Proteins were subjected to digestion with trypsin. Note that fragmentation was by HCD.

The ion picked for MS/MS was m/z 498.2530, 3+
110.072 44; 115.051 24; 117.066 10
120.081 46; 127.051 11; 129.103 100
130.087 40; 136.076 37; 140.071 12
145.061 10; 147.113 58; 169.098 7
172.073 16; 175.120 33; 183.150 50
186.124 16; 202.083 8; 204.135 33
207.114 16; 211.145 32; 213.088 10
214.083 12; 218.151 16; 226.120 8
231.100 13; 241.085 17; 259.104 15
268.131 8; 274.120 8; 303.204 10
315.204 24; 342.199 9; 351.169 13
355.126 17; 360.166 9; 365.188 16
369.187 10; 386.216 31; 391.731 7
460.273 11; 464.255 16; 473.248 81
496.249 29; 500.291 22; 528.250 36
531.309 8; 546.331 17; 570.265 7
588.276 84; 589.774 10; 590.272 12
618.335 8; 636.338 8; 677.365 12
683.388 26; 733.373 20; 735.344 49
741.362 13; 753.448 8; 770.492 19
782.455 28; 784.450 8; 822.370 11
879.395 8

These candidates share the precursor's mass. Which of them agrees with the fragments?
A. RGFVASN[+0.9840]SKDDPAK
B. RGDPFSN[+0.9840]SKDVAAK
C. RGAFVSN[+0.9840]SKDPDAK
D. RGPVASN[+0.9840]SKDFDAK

Answer A: RGFVASN[+0.9840]SKDDPAK.

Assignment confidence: confident
What each peak is: {"120.081": "Imm-F", "129.103": "y1-H2O", "130.087": "y1-NH3", "147.113": "y1", "218.151": "y2", "315.204": "y3", "460.273": "b4", "531.309": "b5", "589.774": "b11++", "590.272": "b11++ isotope", "618.335": "b6", "733.373": "b7"}